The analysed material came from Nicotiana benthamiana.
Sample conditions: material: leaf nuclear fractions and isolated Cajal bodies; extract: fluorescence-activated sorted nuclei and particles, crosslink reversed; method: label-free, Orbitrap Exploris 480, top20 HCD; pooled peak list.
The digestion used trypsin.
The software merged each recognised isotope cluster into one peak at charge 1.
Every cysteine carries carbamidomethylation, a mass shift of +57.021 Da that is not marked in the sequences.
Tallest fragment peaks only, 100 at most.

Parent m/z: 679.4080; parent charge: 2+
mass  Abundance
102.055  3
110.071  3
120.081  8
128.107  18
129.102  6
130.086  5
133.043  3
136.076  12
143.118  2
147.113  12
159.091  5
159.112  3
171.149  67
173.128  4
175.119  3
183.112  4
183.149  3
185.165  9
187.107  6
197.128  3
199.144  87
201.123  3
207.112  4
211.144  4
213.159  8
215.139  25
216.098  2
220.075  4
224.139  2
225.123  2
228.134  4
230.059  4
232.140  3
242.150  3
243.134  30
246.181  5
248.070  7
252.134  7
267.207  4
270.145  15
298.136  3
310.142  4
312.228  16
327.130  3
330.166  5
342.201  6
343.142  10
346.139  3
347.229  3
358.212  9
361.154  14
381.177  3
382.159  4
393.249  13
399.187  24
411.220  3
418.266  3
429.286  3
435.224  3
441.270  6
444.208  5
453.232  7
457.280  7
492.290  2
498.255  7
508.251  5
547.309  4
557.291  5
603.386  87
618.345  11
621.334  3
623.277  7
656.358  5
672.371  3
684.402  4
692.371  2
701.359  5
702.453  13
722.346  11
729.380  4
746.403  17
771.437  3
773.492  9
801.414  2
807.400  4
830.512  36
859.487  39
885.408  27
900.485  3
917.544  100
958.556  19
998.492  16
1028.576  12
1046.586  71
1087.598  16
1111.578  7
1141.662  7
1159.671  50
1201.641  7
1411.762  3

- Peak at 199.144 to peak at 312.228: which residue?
  Observed difference: 113.084. Matching residue: leucine or isoleucine (L/I). Residue mass: 113.084.

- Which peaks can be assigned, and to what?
  917.54 [y9], 603.39 [y5], 199.14 [b2], 1046.59 [y10], 171.15 [a2], 1159.67 [y11], 830.51 [y8], 243.13 [int. IE], 215.14 [int. IE-CO], 312.23 [b3], 393.25 [y3], 702.45 [y6], 1028.58 [y10-H2O], 147.11 [y1], 358.21 [int. PIF], 773.49 [y7], 185.17 [int. VI-CO], 120.08 [Imm-F], 213.16 [int. VI], 457.28 [int. VPIF], 1141.66 [y11-H2O], 441.27 [b4], 342.20 [int. VIE], 129.10 [y1-H2O], 330.17 [int. IES], 130.09 [y1-NH3], 246.18 [y2], 656.36 [b7], 228.13 [int. GAV], 211.14 [int. PI], 183.15 [int. PI-CO], 102.06 [Imm-E], 197.13 [int. VP], 225.12 [int. IE-H2O], 216.10 [int. SGA]

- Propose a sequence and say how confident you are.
  VVIESGAVPIFVK (0.99)

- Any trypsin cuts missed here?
  Missed sites: 0.

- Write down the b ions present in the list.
  b2, b3, b4 and b7.

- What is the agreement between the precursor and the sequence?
  Since the calculated m/z is 679.4081, the error works out to -0.2 ppm.

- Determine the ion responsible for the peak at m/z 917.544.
  m/z 917.544 is due to y9, that is, the last 9 residues (SGAVPIFVK), charge 1+.